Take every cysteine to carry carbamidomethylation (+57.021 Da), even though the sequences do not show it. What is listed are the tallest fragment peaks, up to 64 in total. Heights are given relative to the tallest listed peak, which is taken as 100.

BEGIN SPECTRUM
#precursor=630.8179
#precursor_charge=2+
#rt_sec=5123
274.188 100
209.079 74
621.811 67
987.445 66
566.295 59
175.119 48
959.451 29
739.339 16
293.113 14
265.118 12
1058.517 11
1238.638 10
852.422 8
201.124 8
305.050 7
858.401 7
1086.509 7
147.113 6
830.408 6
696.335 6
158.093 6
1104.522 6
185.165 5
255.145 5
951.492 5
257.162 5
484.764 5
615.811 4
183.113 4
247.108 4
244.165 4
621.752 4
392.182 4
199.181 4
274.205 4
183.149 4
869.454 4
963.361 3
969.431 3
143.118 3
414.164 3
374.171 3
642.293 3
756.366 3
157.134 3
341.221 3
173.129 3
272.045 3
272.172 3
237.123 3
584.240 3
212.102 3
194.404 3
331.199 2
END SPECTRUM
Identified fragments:
* 274.188 = y2
* 621.811 = p-H2O 2+
* 987.445 = b8
* 566.295 = y9 2+
* 175.119 = y1
* 959.451 = a8
* 739.339 = y6-NH3
* 293.113 = b2
* 265.118 = a2
* 1058.517 = a9
* 852.422 = y7-NH3
* 1086.509 = b9
* 158.093 = y1-NH3
* 951.492 = y8-NH3
* 257.162 = y2-NH3
* 484.764 = y8 2+
* 392.182 = b3
* 869.454 = y7
* 969.431 = b8-H2O
* 374.171 = b3-H2O
* 642.293 = y5-NH3
* 756.366 = y6
Shortlist:
1) EYVLPSFEVR and a sodium ion in place of a proton (+21.982 Da), position not fixed by the fragments | fairly confident, 90%
Protein match: Complement C3 (C3, P01027)

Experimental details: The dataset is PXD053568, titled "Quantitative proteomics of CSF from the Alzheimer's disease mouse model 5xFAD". Organism: Mus musculus. Protein digestion was performed with trypsin. Spectra were recorded on Q Exactive HF using HCD fragmentation.